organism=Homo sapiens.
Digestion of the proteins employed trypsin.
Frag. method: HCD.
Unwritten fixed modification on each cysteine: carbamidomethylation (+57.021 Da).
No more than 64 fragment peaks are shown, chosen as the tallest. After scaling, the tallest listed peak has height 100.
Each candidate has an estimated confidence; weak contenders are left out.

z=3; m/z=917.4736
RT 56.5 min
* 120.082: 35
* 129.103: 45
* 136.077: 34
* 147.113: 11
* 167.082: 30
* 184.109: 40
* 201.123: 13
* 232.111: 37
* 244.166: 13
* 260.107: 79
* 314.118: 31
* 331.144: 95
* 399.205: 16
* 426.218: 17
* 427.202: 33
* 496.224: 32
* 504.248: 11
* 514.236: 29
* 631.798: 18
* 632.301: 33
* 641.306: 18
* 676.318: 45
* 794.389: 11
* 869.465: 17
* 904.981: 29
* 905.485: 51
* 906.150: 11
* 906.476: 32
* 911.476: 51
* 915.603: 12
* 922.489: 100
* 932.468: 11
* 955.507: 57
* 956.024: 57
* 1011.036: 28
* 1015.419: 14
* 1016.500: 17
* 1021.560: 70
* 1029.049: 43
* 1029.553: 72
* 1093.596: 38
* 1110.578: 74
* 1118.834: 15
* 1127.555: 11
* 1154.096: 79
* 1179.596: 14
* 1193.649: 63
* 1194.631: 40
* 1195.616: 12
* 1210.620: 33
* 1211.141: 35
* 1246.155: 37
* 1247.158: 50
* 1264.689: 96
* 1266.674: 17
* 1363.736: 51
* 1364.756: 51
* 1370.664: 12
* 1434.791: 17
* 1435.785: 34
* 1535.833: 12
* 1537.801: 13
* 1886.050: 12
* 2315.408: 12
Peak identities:
imm F	120.08
y1-H2O	129.10
imm Y	136.08
y1	147.11
internal-LS	201.12
a2	232.11
b2	260.11
b3-NH3	314.12
b3	331.14
b4-H2O	426.22
b4-NH3	427.20
b5-NH3	514.24
b6-H2O	676.32
y17^2	869.47
y18^2	904.98
y18^2 isotope	905.49
p-H2O^3	911.48
y8	922.49
y19^2	955.51
y9	1021.56
y20^2	1029.05
y20^2 isotope	1029.55
y21^2	1110.58
y22^2	1154.10
y11	1193.65
y23^2	1210.62
y24^2	1246.16
y12	1264.69
y13	1363.74
y14	1434.79
y15	1535.83
Call: QMALSYFTATTTAVATAVGMNMLTKK (near certain, 99%)
PTMs: none
Calculated monoisotopic mass: 2749.3853 Da
Precursor mass error: +5.0 ppm
Share of listed intensity explained: 65%
Precursor neutral mass: 2749.399 Da
Residues the ladder does not order: Q1-M2, T16-A17, G19-K25